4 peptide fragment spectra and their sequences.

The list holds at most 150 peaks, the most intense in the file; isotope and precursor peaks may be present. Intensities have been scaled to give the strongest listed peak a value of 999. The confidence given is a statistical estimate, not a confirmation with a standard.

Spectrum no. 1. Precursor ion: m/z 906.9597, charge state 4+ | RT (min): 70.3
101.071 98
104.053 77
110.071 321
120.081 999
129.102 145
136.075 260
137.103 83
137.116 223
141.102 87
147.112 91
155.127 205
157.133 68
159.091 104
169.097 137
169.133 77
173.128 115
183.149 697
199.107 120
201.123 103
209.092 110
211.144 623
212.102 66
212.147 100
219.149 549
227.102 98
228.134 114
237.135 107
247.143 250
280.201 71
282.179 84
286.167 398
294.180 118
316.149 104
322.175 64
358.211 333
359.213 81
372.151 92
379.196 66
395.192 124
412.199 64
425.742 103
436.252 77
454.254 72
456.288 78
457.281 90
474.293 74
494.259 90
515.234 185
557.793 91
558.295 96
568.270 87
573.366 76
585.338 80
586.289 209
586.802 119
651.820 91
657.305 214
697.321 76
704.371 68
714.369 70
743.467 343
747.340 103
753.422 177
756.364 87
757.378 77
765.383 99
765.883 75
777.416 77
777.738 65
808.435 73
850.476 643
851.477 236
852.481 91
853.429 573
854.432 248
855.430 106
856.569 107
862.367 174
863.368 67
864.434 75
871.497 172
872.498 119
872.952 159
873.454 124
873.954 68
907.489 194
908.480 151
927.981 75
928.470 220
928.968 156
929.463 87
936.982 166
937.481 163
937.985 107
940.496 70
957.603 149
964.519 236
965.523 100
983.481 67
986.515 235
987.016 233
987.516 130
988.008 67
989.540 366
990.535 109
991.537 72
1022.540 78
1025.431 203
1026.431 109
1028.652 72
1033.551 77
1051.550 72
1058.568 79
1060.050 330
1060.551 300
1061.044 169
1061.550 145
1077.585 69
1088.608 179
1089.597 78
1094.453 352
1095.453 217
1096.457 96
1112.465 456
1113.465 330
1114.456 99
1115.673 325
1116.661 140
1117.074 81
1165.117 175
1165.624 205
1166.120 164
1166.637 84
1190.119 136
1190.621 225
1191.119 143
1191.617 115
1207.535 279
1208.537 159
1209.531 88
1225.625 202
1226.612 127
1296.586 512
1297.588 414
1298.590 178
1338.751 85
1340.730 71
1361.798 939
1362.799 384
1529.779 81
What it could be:
1. SDLFFHDYSIAPLFVQENYIHVK(+8)PVAAGGDMK(+8): 0.99
PTMs: a heavy SILAC label on K23 and a heavy SILAC label on K32 | Error: +0.1 ppm | Matched intensity: 61% | From protein: Replication factor C subunit 1 (RFC1, P35251)
Ions assigned:
- imm(F), 120.081
- internal-PL-CO, 183.149
- internal-PL, 211.144
- y9, 853.429
- internal-FV-CO, 219.149
- b11, 1296.586
- b9, 1112.465
- b11 isotope, 1297.588
- y2, 286.167
- y10, 989.540
- b9-H2O, 1094.453
- internal-PLF, 358.211
- y19++, 1060.050
- b9 isotope, 1113.465
- imm(H), 110.071
- y19++ isotope, 1060.551
- b10-H2O, 1207.535
- imm(Y), 136.075
- internal-FV, 247.143
- y9 isotope, 854.432
- y18++, 986.515
- y18++ isotope, 987.016
- y1-H2O, 137.116
- y17-NH3++, 928.470
- b9-H2O isotope, 1095.453
- y7, 657.305
- y1, 155.127
- y21++ isotope, 1165.624
- b8, 1025.431
- y5, 515.234
- y11, 1088.608
- b11 2nd isotope, 1298.590
- y21++, 1165.117
- b7, 862.367
- y19++ 2nd isotope, 1061.044
- y17++, 936.982
- y21++ 2nd isotope, 1166.120
- y17++ isotope, 937.481
- b10-H2O isotope, 1208.537
- y16++, 872.952
- y17-NH3++ isotope, 928.968
- y19++ 3rd isotope, 1061.550
- internal-AP, 169.097
- y18++ 2nd isotope, 987.516
- y16++ isotope, 873.454
- internal-SI-CO, 173.128
- internal-VQ, 228.134
- y10 isotope, 990.535
- b8 isotope, 1026.431
- internal-HV, 237.135
- y17++ 2nd isotope, 937.985
- y9 2nd isotope, 855.430
- b3, 316.149
- b6, 747.340
- internal-SI, 201.123
- internal-PL isotope, 212.147
- imm(Q), 101.071
- b9-H2O 2nd isotope, 1096.457
- internal-QEN, 372.151
- internal-PLFV, 457.281
- b10-H2O 2nd isotope, 1209.531
- internal-AP-CO, 141.102
- y17-NH3++ 2nd isotope, 929.463
- y13, 1338.751
- internal-IAP, 282.179
- internal-PLF isotope, 359.213
- internal-PLFVQ, 585.338
- imm(M), 104.053
- b12++, 697.321
- y16-NH3++, 864.434
- y17-H2O++, 927.981
- y15++, 808.435
- y10 2nd isotope, 991.537
- y16++ 2nd isotope, 873.954
- b7 isotope, 863.368

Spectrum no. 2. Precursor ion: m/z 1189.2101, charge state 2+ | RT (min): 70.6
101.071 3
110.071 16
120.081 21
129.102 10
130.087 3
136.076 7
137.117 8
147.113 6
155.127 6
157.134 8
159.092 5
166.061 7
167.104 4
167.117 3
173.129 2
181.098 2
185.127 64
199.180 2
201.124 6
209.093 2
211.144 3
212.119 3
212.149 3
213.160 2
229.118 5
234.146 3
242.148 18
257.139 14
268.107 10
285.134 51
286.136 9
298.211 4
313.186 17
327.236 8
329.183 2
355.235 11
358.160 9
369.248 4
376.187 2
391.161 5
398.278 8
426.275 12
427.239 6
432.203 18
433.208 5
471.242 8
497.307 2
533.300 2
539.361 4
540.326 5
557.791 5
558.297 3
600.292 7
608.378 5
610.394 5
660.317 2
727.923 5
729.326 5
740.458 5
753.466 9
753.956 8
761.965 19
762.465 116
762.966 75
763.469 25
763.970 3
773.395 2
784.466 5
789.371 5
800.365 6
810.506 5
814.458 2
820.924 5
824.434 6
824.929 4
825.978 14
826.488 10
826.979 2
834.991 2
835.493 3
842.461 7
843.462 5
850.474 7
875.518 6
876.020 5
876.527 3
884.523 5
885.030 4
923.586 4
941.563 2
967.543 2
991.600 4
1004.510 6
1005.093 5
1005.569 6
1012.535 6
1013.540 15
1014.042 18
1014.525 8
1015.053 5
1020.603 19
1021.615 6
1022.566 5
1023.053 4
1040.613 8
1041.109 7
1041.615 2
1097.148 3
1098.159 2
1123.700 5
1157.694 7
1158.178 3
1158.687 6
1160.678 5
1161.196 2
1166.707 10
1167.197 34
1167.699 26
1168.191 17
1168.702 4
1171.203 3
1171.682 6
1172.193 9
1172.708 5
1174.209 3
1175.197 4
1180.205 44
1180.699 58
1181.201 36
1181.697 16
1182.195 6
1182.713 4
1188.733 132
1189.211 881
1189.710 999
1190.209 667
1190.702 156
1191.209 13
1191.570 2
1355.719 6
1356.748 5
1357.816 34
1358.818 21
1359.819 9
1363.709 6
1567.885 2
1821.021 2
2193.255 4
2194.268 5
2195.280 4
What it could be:
1. ALGLAISLDR(+10)PHTVLTVIQAIR(+10): 0.99
PTMs: a heavy SILAC label on R10 and a heavy SILAC label on R22 | Error: -2.7 ppm | Matched intensity: 82% | From protein: Transducin beta-like protein 3 (TBL3, Q12788)
Ions assigned:
- parent++ isotope, 1189.710
- parent++, 1189.211
- parent++ 2nd isotope, 1190.209
- parent++ 3rd isotope, 1190.702
- y13++, 762.465
- y13++ isotope, 762.966
- b2, 185.127
- parent-H2O++ isotope, 1180.699
- parent-H2O++, 1180.205
- parent-H2O++ 2nd isotope, 1181.201
- y12, 1357.816
- y13++ 2nd isotope, 763.469
- y12 isotope, 1358.818
- b10, 1020.603
- b3, 242.148
- internal-IQA, 313.186
- parent-H2O++ 3rd isotope, 1181.697
- imm(H), 110.071
- b16-H2O++, 825.978
- b5, 426.275
- b4, 355.235
- y13-H2O++, 753.466
- y12 2nd isotope, 1359.819
- b20++, 1040.613
- y13-NH3++, 753.956
- a2, 157.134
- a5, 398.278
- b20++ isotope, 1041.109
- internal-IS, 201.124
- b17-H2O++, 875.518
- b10 isotope, 1021.615
- y20 isotope, 2194.268
- b15++, 784.466
- y5, 610.394
- b19++, 1005.093
- b17-H2O++ isotope, 876.020
- internal-LD, 229.118
- y10, 1123.700
- b14++, 727.923
- y7, 810.506
- b7-H2O, 608.378
- b17++, 884.523
- y2, 298.211
- b17++ isotope, 885.030
- y20, 2193.255
- y3, 369.248
- y20 2nd isotope, 2195.280
- y8, 923.586
- b6, 539.361
- imm(Q), 101.071
- b21++, 1097.148
- b2-H2O, 167.117
- b16++ isotope, 835.493
- b17-H2O++ 2nd isotope, 876.527
- y13++ 3rd isotope, 763.970
- y4, 497.307
- b20++ 2nd isotope, 1041.615
- internal-VL, 213.160
- b16++, 834.991
- internal-IS-CO, 173.129

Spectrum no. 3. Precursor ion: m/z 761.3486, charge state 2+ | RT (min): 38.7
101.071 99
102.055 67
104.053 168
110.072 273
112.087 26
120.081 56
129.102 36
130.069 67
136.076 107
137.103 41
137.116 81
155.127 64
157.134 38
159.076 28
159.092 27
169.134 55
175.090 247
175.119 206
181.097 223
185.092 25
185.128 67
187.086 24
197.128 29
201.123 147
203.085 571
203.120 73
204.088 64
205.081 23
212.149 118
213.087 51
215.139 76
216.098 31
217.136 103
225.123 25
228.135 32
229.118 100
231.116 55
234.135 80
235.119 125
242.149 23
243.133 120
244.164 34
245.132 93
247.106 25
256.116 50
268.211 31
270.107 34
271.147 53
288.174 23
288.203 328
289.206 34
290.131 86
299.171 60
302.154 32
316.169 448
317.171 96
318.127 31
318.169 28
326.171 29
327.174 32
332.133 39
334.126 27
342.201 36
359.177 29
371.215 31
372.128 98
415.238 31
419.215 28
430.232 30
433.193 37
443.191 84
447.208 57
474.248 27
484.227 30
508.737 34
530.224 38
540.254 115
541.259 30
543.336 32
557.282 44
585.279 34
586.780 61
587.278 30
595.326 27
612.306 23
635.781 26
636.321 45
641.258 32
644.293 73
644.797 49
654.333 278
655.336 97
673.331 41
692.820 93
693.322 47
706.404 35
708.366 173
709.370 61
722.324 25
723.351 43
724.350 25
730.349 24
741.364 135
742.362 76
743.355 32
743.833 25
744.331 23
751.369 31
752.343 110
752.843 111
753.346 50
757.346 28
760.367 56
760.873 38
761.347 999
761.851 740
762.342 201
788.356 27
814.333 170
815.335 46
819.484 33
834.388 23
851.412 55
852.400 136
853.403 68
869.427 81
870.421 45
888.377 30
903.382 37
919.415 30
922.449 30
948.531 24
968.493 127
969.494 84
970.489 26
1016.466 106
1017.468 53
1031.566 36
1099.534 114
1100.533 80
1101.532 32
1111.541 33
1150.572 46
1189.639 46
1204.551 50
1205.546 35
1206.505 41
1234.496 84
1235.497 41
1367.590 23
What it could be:
1. HPDVEVDGFSELR and a sodium ion in place of a proton (+21.982 Da), position not fixed by the fragments: 0.90
From protein: Poly [ADP-ribose] polymerase 1 (PARP1, P09874)
Ions assigned:
- parent++, 761.347
- parent++ isotope, 761.851
- y2, 288.203
- imm(H), 110.072
- y1, 175.119
- y6, 708.366
- b7, 814.333
- b2, 235.119
- parent-NH3++, 752.843
- parent-H2O++, 752.343
- b3, 372.128
- y12++, 692.820
- b11, 1234.496
- y11++, 644.293
- imm(E), 102.055
- y6 isotope, 709.370
- imm(F), 120.081
- parent-NH3++ isotope, 753.346
- y11++ isotope, 644.797
- y12++ isotope, 693.322
- y10, 1150.572
- b7 isotope, 815.335
- b11 isotope, 1235.497
- a11, 1206.505
- y2 isotope, 289.206
- imm(R-NH3), 112.087
- y11-NH3++, 635.781

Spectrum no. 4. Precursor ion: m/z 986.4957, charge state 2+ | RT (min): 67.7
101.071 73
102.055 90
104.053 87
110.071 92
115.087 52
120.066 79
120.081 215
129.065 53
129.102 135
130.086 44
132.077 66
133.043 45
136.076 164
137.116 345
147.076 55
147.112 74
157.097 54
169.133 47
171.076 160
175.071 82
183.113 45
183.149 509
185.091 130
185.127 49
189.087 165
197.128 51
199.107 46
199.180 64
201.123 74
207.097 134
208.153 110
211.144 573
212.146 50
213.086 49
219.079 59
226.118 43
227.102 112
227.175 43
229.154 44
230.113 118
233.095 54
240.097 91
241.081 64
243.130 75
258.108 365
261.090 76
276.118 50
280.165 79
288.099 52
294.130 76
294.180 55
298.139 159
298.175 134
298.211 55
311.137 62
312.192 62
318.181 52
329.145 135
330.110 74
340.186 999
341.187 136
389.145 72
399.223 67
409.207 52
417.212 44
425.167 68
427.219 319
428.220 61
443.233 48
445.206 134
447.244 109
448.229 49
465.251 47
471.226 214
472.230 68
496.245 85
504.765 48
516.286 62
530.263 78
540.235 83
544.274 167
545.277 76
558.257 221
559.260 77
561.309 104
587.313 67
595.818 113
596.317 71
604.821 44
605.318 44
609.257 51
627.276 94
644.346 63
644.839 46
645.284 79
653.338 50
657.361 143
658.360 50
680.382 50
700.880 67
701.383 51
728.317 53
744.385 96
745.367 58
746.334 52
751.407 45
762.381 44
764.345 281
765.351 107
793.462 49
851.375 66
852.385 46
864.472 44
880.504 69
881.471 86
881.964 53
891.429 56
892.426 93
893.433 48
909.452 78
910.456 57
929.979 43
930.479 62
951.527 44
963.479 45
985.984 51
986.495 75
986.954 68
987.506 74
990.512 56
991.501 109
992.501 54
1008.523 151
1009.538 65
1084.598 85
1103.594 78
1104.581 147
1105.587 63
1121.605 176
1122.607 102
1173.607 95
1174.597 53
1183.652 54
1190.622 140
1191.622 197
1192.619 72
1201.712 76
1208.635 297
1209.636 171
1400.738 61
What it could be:
1. QEAK(+8)PEAFVLSPLEMSST: 0.99
PTMs: a heavy SILAC label on K4 | Error: +0.9 ppm | Matched intensity: 60% | From protein: Mediator of DNA damage checkpoint protein 1 (MDC1, Q14676)
Ions assigned:
- internal-PLE, 340.186
- b2, 258.108
- internal-SPLE, 427.219
- b11, 1208.635
- y7, 764.345
- internal-PLEMS, 558.257
- imm(F), 120.081
- internal-PLEM, 471.226
- b11-NH3, 1191.622
- b10, 1121.605
- b11 isotope, 1209.636
- internal-PEAFV, 544.274
- y2-H2O, 189.087
- internal-PEA, 298.139
- b9, 1008.523
- b10-NH3, 1104.581
- internal-PEAFVL, 657.361
- b11-H2O, 1190.622
- internal-PLE isotope, 341.187
- b3, 329.145
- y2, 207.097
- internal-PEAF, 445.206
- internal-LSP, 298.175
- a2, 230.113
- b11-H2O++, 595.818
- b4-H2O, 447.244
- b9-NH3, 991.501
- y7 isotope, 765.351
- b10++, 561.309
- b10 isotope, 1122.607
- b7-H2O, 744.385
- b8-NH3, 892.426
- b2-H2O, 240.097
- y1-H2O, 102.055
- imm(M), 104.053
- b9-NH3++, 496.245
- internal-LSP-H2O, 280.165
- internal-PLEMSS, 645.284
- y1, 120.066
- b8, 909.452
- b10-H2O, 1103.594
- internal-PLEMS isotope, 559.260
- y3, 294.130
- internal-PEAFV isotope, 545.277
- parent++, 986.495
- a1, 101.071
- b11-NH3 isotope, 1192.619
- b11-H2O++ isotope, 596.317
- internal-PLEM isotope, 472.230
- y4, 425.167
- b13-H2O++, 700.880
- y8, 851.375
- b2-NH3, 241.081
- b10-NH3 isotope, 1105.587
- b12-H2O++, 644.346
- b3-H2O, 311.137
- internal-SPLE isotope, 428.220
- b7-NH3, 745.367
- b8 isotope, 910.456
- b9-H2O, 990.512
- b8-H2O, 891.429
- b9-NH3 isotope, 992.501
- internal-AFV, 318.181
- y7-H2O, 746.334
- b13-H2O++ isotope, 701.383
- y3-H2O, 276.118
- b12++, 653.338
- internal-PEAFVL isotope, 658.360
- b4-NH3, 448.229
- b8-NH3 isotope, 893.433
- b9++, 504.765
- b4, 465.251
- b12-NH3++, 644.839
- y8 isotope, 852.385
- b11++, 604.821
- b7, 762.381
- b11++ isotope, 605.318

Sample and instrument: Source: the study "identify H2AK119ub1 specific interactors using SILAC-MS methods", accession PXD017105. Source species: Homo sapiens. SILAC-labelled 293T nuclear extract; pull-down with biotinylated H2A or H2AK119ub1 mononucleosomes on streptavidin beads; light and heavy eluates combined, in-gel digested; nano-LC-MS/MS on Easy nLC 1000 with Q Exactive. Conditions of this sample: strain: HEK293T; material: nuclear extract pull-down; extract: mononucleosome pull-down, in-gel digest; bait: H2AK119ub1 mononucleosome and unmodified H2A mononucleosome mixed. The digestion used trypsin. Instrument and fragmentation method: Q Exactive, HCD.